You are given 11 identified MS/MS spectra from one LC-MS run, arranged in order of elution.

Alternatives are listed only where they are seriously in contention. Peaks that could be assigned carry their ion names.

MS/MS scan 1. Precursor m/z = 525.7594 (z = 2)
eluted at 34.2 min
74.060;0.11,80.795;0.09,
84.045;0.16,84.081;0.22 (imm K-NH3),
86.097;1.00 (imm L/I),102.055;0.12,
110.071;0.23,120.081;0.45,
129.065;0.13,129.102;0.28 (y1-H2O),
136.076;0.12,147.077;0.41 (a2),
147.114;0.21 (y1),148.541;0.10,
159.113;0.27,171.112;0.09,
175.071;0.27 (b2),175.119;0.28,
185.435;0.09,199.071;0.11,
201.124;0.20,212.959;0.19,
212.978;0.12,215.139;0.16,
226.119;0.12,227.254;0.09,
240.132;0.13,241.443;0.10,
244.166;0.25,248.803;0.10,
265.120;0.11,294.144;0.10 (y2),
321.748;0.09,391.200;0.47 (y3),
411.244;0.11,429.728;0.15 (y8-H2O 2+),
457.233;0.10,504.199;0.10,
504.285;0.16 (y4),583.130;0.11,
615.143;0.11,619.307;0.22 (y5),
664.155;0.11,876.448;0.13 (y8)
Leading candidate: SSSGLDLPM[+15.9949]K [99%]
Formula: C43H75N11O17S
Backbone bonds with an ion: 6 of 9

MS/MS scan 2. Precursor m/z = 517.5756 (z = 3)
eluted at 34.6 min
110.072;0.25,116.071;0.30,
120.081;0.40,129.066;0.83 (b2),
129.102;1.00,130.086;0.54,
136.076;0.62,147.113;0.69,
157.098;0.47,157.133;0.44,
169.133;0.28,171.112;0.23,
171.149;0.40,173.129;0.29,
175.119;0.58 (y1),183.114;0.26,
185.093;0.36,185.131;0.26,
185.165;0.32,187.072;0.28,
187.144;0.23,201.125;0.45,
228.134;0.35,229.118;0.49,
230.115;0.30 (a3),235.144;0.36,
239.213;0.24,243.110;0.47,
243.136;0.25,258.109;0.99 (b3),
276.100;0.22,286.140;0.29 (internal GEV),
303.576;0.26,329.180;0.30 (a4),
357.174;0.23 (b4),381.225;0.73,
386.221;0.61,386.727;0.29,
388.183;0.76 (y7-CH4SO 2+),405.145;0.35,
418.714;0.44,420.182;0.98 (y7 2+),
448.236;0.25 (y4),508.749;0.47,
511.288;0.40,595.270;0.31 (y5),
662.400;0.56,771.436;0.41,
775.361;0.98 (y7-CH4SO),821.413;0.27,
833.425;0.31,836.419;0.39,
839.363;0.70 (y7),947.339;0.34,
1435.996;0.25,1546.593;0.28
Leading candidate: AGEVINQPM[+15.9949]M[+15.9949]MAAR [95%]; else AGEVINQPM[+15.9949]MM[+15.9949]AAR [5%]
Formula: C62H107N19O21S3
Backbone bonds with an ion: 7 of 13

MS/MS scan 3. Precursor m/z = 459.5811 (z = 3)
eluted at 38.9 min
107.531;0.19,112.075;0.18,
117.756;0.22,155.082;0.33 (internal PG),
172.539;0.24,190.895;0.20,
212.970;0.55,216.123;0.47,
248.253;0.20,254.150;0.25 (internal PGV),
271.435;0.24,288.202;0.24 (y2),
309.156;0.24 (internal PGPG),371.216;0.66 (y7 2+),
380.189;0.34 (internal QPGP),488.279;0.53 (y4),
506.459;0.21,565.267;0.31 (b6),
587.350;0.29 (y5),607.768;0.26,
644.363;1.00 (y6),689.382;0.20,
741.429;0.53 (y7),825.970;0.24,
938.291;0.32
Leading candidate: QQPGPGAPGVAELR [90%]
Formula: C59H97N19O19
Backbone bonds with an ion: 6 of 13

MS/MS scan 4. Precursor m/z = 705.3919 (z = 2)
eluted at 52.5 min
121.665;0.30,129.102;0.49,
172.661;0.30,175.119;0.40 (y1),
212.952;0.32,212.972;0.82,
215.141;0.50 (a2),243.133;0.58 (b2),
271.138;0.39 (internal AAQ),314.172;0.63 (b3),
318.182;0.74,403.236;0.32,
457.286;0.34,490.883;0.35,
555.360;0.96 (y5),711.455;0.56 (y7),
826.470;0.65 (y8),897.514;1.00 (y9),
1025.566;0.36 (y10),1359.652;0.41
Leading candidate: LEAAQADGVPVALR [99%]
Formula: C61H104N18O20
Backbone bonds with an ion: 8 of 13

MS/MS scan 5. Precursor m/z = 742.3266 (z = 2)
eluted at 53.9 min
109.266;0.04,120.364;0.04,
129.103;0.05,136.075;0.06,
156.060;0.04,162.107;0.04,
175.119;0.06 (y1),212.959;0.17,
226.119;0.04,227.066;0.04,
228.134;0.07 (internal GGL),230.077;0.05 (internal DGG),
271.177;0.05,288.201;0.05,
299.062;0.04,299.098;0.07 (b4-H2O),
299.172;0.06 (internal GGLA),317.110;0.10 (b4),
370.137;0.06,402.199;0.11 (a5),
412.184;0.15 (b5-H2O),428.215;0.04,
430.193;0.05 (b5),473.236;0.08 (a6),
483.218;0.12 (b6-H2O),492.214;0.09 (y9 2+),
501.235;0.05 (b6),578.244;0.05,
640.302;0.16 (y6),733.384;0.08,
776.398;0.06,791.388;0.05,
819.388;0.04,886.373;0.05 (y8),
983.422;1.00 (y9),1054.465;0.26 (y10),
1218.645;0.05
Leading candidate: SDGGLAPMDSFSGSR [90%]
Formula: C60H94N18O24S
Backbone bonds with an ion: 6 of 14

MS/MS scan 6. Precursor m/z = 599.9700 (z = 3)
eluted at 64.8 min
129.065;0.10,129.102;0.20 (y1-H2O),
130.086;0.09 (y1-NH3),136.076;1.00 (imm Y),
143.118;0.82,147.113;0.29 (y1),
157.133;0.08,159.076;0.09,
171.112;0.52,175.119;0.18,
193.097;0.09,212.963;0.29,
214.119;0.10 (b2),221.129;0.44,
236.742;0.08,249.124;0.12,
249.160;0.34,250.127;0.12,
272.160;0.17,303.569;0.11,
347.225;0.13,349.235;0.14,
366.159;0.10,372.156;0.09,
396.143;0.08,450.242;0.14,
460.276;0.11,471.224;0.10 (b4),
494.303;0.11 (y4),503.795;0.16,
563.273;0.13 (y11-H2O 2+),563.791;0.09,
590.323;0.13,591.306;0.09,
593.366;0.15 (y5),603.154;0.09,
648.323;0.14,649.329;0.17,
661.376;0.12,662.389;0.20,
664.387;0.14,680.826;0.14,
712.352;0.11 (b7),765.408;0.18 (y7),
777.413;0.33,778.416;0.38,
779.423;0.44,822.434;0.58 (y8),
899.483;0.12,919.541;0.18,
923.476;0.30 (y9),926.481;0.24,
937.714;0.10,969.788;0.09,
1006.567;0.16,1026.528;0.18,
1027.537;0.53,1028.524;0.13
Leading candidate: VNQELAGYTGGDVSFLK [99%]
Formula: C80H124N20O27
Backbone bonds with an ion: 9 of 16

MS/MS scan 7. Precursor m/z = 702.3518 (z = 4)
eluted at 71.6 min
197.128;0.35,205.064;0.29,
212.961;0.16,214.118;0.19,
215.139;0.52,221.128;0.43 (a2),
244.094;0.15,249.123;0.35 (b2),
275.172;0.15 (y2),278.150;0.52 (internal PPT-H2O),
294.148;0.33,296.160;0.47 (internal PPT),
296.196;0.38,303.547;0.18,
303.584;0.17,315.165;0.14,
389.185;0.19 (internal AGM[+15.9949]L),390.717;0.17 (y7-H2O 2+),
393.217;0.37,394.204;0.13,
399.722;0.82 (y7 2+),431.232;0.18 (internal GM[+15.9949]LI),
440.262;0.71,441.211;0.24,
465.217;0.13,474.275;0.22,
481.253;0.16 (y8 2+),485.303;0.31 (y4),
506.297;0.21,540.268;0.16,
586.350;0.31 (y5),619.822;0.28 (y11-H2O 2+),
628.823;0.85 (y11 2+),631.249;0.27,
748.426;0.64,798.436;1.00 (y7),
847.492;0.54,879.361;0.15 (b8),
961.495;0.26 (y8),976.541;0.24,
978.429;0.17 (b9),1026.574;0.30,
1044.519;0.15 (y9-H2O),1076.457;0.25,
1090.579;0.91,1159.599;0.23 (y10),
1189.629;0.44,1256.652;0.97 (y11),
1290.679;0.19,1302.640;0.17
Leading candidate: FTPETTSDVAAGM[+15.9949]LIPPTYPDTPIQK [90%]
Formula: C126H196N28O42S
Backbone bonds with an ion: 10 of 25

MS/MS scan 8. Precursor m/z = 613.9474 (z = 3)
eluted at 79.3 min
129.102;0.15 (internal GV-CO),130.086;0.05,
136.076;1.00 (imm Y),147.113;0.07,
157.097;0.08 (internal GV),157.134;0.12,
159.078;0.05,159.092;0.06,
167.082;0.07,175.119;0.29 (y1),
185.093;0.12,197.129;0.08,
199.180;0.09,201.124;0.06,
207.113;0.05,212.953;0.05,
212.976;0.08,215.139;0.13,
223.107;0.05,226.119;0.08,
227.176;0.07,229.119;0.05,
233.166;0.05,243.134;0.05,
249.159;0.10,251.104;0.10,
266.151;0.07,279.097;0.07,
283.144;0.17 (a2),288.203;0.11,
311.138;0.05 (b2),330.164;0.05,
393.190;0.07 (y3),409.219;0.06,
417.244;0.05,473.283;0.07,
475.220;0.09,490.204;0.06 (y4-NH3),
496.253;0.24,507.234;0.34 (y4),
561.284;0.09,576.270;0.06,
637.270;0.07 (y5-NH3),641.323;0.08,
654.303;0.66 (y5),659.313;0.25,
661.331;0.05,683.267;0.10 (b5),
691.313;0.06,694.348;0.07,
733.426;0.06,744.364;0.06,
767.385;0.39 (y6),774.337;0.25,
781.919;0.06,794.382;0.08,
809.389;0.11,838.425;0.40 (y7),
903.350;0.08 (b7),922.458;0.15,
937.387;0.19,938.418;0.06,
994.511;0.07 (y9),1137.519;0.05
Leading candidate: FYEDQYGVALFNSMR [90%]
Formula: C84H118N20O25S
Backbone bonds with an ion: 10 of 14

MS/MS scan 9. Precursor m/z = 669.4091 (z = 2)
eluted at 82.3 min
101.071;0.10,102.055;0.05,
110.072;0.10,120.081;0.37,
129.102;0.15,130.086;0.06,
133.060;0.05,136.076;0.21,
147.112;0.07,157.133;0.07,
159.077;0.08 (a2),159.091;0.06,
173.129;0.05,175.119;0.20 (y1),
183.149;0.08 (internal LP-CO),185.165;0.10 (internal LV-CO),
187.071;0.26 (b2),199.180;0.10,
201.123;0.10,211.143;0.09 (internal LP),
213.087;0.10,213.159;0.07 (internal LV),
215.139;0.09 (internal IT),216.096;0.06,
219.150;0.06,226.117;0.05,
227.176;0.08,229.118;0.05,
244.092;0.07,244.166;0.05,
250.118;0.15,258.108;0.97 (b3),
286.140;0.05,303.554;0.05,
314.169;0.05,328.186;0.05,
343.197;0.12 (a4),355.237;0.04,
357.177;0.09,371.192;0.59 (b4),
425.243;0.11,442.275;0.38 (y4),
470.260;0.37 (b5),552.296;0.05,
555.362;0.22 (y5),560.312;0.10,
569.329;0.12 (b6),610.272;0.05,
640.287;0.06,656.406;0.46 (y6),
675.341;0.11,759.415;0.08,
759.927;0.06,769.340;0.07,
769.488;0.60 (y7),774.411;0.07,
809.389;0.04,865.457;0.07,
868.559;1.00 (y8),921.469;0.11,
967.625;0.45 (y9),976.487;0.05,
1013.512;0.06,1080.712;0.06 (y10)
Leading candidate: DAALVVITLPIGR [99%]
Formula: C61H108N16O17
Backbone bonds with an ion: 9 of 12

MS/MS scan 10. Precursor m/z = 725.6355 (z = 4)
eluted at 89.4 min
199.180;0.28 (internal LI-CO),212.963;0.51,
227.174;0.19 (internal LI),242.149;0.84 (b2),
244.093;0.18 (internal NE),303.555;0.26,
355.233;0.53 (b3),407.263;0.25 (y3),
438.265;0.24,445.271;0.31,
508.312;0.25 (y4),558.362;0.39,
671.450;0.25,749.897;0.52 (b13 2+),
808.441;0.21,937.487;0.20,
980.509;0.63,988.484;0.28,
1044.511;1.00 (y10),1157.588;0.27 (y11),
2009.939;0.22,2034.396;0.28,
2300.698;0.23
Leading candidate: IQLISNMLDKVNEMIIGGGM[+15.9949]AFTFLK [90%]
Formula: C130H215N31O37S3
Backbone bonds with an ion: 7 of 25

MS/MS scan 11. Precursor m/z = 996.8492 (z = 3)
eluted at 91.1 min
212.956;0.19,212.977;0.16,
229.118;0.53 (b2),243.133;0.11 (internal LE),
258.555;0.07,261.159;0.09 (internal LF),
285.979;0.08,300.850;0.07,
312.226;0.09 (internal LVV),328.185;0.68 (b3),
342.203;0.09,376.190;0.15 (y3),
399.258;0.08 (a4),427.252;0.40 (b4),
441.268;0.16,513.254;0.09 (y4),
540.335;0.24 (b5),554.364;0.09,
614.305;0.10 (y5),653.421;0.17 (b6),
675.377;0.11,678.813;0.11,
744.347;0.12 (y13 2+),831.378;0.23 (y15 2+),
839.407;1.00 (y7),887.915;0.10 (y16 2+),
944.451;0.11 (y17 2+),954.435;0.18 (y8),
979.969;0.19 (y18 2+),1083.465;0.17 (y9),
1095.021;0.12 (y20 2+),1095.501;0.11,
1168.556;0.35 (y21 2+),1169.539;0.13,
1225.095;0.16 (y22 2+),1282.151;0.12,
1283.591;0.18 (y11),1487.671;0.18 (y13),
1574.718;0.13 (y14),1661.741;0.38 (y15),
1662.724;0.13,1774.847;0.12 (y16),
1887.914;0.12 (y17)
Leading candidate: DLVVLLFETALLSSGFSLEDPQTHSNR [99%]
Formula: C133H210N34O44
Backbone bonds with an ion: 19 of 26

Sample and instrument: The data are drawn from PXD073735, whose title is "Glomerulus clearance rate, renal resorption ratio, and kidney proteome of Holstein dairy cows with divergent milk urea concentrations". Derived from Bos taurus. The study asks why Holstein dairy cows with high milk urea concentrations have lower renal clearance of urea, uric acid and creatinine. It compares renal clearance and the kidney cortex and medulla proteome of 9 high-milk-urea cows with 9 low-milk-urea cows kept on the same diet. Conditions of this sample: strain: German Holstein; material: kidney cortex and medulla; medium: total mixed ration, 15% crude protein. The digest was prepared with trypsin. Data were collected on Q Exactive HF.